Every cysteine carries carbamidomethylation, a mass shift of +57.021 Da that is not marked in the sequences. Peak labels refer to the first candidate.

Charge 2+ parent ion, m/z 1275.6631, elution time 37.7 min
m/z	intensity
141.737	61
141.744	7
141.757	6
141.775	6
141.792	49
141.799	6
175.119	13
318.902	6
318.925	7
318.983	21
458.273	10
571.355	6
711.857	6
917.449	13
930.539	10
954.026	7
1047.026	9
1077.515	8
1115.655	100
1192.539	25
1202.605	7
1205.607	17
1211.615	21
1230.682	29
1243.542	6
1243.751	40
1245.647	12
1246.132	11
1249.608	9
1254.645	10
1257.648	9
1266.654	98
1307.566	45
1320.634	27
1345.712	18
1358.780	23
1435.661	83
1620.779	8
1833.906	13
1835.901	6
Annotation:
- 175.119: y1
- 458.273: y4
- 571.355: y5
- 930.539: y8
- 1115.655: y10
- 1230.682: y11
- 1345.712: y12
- 1211.615: y22^2
- 1205.607: b11
- 1320.634: b12
- 1435.661: b13
- 1620.779: b15
- 1047.026: b19^2
- 1833.906: y16-17
- 1202.605: y22-18^2
- 917.449: b9-17
- 1266.654: precursor-18^2
Interpretation: KMNLGVGAYRDDN(deam)GKPYVLPSVR - 90%
Formula: C112H180N32O34S
Intensity explained: 55%
Backbone bonds with an ion: 8 of 22
Taxon: Homo sapiens

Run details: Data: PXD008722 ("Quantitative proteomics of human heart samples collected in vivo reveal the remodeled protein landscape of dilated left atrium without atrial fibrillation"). Source organism: Homo sapiens. Recorded for this sample: material: right atrium biopsy; clinical group: mitral valve regurgitation; fraction: 5. Digestion protease: trypsin. Data were collected with HCD fragmentation on Q Exactive.